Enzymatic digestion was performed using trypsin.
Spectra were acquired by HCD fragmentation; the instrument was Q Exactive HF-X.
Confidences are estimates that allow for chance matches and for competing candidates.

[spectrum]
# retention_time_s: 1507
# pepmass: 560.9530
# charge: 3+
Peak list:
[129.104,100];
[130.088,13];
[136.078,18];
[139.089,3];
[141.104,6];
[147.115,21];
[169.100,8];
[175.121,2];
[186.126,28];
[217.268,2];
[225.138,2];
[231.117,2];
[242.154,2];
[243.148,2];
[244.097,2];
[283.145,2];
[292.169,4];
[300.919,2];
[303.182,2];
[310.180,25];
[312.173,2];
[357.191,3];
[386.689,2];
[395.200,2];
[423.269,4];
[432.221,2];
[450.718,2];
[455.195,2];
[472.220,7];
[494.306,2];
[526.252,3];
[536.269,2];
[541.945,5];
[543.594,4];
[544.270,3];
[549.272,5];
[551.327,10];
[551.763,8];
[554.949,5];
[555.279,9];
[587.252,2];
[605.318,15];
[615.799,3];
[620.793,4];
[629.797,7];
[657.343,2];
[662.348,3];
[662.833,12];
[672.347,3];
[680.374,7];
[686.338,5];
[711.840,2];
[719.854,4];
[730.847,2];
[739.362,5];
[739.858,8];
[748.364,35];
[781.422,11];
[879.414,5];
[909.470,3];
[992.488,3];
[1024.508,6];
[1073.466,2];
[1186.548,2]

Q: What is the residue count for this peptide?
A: Residue count: 16.

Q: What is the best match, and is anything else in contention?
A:
* GKGNN[Deamidated]GKDQTEGAIYK (99%)

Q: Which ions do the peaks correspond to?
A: y1-H2O = 129.104 | y14++ = 748.364 | b2 = 186.126 | y2 = 310.180 | y1 = 147.115 | imm. Y = 136.078 | y11++ = 605.318 | y1-NH3 = 130.088 | y12++ = 662.833 | y7 = 781.422 | y5 = 551.327 | p-NH3+++ = 555.279 | y14-NH3++ = 739.858 | b2-NH3 = 169.100 | b13++ = 629.797 | y6 = 680.374 | b5 = 472.220 | y9 = 1024.508 | b14++ = 686.338 | p-H2O+++ = 554.949 | y14-H2O++ = 739.362 | y15+++ = 541.945 | y13++ = 719.854 | y2-H2O = 292.169 | b13-H2O++ = 620.793 | y3 = 423.269 | b4 = 357.191 | b3 = 243.148 | DQ internal = 244.097 | b3-H2O = 225.138 | b8++ = 386.689 | b9++ = 450.718 | b7 = 657.343 | y4 = 494.306 | GAI internal = 242.154 | b5-NH3 = 455.195